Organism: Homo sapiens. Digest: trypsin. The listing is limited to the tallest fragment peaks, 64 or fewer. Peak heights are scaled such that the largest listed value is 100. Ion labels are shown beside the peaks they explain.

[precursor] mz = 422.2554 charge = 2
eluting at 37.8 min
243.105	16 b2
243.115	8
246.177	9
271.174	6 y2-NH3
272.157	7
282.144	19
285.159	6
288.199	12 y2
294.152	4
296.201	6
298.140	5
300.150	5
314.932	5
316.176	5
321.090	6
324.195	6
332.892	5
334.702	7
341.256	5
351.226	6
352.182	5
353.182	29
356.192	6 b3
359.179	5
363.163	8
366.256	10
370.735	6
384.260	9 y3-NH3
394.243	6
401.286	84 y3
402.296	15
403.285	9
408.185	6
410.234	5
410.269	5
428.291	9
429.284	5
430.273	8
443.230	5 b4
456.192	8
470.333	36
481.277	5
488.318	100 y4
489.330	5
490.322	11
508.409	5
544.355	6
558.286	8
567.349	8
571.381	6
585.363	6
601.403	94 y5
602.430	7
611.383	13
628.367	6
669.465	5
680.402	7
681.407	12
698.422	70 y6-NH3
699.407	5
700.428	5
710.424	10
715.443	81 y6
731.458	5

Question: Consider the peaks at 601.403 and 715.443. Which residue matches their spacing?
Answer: The separation is 114.040, consistent with asparagine (N) at residue mass 114.043.

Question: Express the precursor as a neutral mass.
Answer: Using (m/z − 1.00728) × 2, the mass is 842.496 Da.

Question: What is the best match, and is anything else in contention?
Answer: [Carbamidomethyl]-ANLSLLR
Assignment confidence: good, 90%